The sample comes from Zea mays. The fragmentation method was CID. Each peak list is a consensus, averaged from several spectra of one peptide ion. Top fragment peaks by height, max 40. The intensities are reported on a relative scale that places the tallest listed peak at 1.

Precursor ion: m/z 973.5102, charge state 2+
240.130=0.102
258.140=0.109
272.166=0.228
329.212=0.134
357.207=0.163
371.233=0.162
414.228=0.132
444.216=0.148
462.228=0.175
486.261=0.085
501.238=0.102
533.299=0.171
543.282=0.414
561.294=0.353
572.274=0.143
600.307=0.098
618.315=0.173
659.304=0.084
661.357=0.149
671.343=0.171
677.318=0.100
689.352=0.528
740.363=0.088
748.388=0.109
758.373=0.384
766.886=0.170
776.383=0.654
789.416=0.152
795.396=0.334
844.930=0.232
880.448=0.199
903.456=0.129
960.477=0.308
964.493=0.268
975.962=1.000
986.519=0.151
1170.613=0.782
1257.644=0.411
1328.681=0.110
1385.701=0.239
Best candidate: VSAVGFGASPLGNVFGDVPR
Confidence in the match: confident
Other candidates: none close
Modifications: none
Order not shown by the fragments: V1-S2, P10-L11, V14-F15, P19-R20
Peak annotations: 240.130 (b3-18); 258.140 (b3); 272.166 (y2); 329.212 (a4); 357.207 (b4); 371.233 (y3); 414.228 (b5); 486.261 (y4); 533.299 (a6); 543.282 (y5); 561.294 (b6); 600.307 (b7-18); 618.315 (b7); 661.357 (a8); 671.343 (b8-18); 689.352 (b8); 748.388 (a9); 758.373 (b9-18); 766.886 (y15^2); 776.383 (b9); 789.416 (y7); 795.396 (y16^2); 844.930 (y17^2); 880.448 (y18^2); 903.456 (y8); 960.477 (y9); 964.493 (prec-18^2); 986.519 (b11); 1170.613 (y11); 1257.644 (y12); 1328.681 (y13); 1385.701 (y14)